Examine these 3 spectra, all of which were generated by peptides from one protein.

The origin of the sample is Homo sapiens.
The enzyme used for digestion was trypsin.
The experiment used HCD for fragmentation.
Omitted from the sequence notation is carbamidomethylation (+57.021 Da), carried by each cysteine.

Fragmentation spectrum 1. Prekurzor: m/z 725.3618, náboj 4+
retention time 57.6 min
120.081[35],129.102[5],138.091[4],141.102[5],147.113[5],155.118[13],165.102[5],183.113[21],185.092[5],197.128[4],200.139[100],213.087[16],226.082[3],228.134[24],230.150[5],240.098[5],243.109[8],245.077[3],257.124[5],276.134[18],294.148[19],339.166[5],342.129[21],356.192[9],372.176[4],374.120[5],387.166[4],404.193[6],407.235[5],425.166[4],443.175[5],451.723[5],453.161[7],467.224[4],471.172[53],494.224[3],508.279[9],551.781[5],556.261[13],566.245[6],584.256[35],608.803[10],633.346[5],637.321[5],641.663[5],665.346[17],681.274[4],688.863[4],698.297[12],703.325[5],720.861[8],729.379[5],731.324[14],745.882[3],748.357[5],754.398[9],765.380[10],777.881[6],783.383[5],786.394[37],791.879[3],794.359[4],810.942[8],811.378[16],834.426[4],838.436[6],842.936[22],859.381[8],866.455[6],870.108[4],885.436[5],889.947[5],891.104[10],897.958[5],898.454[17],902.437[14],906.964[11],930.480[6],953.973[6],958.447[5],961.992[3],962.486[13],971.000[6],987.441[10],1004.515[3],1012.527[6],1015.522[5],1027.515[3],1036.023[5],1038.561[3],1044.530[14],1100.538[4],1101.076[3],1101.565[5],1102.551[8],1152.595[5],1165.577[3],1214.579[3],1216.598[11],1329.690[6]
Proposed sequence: NLPDEEIFQQLNQLNSLHQETIM[+15.9949]K (prob. 99%)
Matched peaks:
120.08  immonium F
129.10  y1-H2O
147.11  y1
185.09  int. PD-CO
200.14  a2
213.09  int. PD
228.13  b2
230.15  y2-CH4SO
243.11  int. NQ
245.08  int. DE
257.12  int. QQ
276.13  int. FQ
294.15  y2
342.13  int. PDE
356.19  int. QLN
372.18  int. EEI
374.12  int. DEE
404.19  int. FQQ
407.24  y3
451.72  y7^2
471.17  int. PDEE
508.28  y4
551.78  y9^2
584.26  int. PDEEI
608.80  y10^2
633.35  y11-CH4SO^2
637.32  y5
665.35  y11^2
681.27  b6-NH3
698.30  b6
720.86  prec-H2O^4
729.38  y12^2
731.32  int. PDEEIF
748.36  y6-NH3
754.40  y13-CH4SO^2
765.38  y6
777.88  y13-NH3^2
783.38  a7
786.39  y13^2
794.36  b7-NH3
810.94  y14-CH4SO^2
811.38  b7
834.43  y14-NH3^2
838.44  y7-CH4SO
842.94  y14^2
891.10  y22^3
897.96  y15-H2O^2
898.45  y15-NH3^2
902.44  y7
906.96  y15^2
958.45  b8
961.99  y16-H2O^2
962.49  y16-NH3^2
971.00  y16^2
1012.53  y17-CH4SO^2
1015.52  y8
1036.02  y17-NH3^2
1038.56  y9-CH4SO
1044.53  y17^2
1101.08  y18^2
1102.55  y9
1152.60  y10-CH4SO
1214.58  b10
1216.60  y10
1329.69  y11

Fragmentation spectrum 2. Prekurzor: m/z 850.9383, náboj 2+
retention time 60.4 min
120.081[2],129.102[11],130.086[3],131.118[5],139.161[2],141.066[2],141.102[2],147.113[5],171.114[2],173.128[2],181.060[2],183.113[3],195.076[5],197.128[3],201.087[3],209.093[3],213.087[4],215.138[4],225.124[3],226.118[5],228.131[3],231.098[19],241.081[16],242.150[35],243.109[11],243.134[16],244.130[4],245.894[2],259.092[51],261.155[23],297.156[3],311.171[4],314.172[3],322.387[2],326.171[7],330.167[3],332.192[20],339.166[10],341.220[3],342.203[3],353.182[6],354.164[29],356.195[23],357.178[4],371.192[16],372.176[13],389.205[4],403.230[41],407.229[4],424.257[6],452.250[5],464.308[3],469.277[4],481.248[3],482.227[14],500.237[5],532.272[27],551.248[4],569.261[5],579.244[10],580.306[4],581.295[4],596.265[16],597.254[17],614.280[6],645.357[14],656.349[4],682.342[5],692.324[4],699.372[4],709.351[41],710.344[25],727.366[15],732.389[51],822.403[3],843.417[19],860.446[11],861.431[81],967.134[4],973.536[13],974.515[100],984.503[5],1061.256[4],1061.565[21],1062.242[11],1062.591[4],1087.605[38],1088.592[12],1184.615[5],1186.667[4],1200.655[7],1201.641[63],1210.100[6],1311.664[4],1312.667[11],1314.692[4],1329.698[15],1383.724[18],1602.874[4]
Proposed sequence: EELQNLIQ[+0.9840]SLEAANK (prob. 99%)
Matched peaks:
129.10  y1-H2O
130.09  y1-NH3
147.11  y1
201.09  int. EA
215.14  int. EL-CO
225.12  int. EL-H2O
231.10  a2
241.08  b2-H2O
242.15  int. LQ
243.11  int. QN
243.13  int. EL
244.13  y2-NH3
259.09  b2
261.16  y2
314.17  int. LEA
330.17  int. IQ[+0.9840]S
332.19  y3
341.22  int. NLI
353.18  int. ELQ-H2O
354.16  b3-H2O
356.20  int. LQN
371.19  int. ELQ
372.18  b3
403.23  y4
469.28  int. LQNL
482.23  b4-H2O
500.24  b4
532.27  y5
596.27  b5-H2O
597.25  b5-NH3
614.28  b5
645.36  y6
656.35  y12-H2O^2
699.37  a6
709.35  b6-H2O
727.37  b6
732.39  y7
843.42  y8-H2O
861.43  y8
974.52  y9
1087.61  y10
1184.62  y11-NH3
1201.64  y11
1312.67  y12-NH3
1329.70  y12

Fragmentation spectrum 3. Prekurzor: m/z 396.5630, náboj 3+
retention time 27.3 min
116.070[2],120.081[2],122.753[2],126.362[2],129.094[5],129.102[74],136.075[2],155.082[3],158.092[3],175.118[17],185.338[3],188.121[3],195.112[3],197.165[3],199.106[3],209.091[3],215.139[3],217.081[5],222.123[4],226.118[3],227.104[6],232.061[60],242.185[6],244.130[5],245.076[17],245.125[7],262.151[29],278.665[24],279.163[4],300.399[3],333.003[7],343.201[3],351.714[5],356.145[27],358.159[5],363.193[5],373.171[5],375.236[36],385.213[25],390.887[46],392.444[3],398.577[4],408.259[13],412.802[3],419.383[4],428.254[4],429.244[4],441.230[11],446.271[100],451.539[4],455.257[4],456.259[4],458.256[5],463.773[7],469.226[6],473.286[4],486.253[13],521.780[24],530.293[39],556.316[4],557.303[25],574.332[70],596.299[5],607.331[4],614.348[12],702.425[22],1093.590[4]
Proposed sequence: KDEIKQALSR (prob. 99%)
Matched peaks:
158.09  y1-NH3
175.12  y1
188.12  y3^2
217.08  int. DE-CO
226.12  b2-H2O
227.10  b2-NH3
242.19  int. IK
244.13  b2
245.08  int. DE
245.13  y2-NH3
262.15  y2
278.67  y5-H2O^2
343.20  y6-NH3^2
351.71  y6^2
356.15  b3-NH3
358.16  int. DEI
363.19  b6-NH3^2
373.17  b3
375.24  y3
390.89  prec-NH3^3
408.26  y7^2
429.24  y4-NH3
446.27  y4
455.26  b8-NH3^2
463.77  b8^2
469.23  b4-NH3
486.25  b4
521.78  y9-NH3^2
530.29  y9^2
556.32  y5-H2O
557.30  y5-NH3
574.33  y5
614.35  b5
702.43  y6

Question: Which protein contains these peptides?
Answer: COMM domain-containing protein 8 (COMMD8, Q9NX08).

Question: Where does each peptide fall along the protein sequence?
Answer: NLPDEEIFQQLNQLNSLHQETIMK (69-92), KDEIKQALSR (98-107), EELQNLIQSLEAANK (163-177).

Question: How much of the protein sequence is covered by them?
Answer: Coverage 27% (49/183 residues).